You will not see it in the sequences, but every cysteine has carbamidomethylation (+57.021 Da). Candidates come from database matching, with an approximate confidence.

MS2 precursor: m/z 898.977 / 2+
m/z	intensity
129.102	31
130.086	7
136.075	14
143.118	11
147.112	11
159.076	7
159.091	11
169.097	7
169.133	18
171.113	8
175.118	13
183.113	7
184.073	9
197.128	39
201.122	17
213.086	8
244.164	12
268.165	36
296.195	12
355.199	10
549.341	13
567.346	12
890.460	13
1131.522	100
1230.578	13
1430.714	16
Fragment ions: y1 +K at 147.112, y2 +P at 244.164, y10 at 1131.522, y11 +V at 1230.578, y13 +SL at 1430.714, b2 +VP at 197.128, b3 +V at 296.195, b6 +ASL at 567.346, y1-H2O at 129.102, y1-NH3 at 130.086, b6-H2O at 549.341, a2 at 169.133, parent-NH3 2+ at 890.460, internal VA-CO at 143.118, internal AS at 159.076, internal AP at 169.097, internal VA at 171.113, internal SL-H2O at 183.113, internal SL at 201.122, internal PD at 213.086, internal PVA at 268.165, imm(W) at 159.091
Top hit: VPVASLVPDALSDW[Dioxidation]APK (0.35)
Measured neutral mass: 1795.939 Da

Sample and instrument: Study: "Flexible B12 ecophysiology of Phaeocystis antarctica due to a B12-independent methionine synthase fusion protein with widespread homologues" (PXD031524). The sample was sourced from Phaeocystis antarctica. enzyme=trypsin. The spectra were recorded on Q Exactive.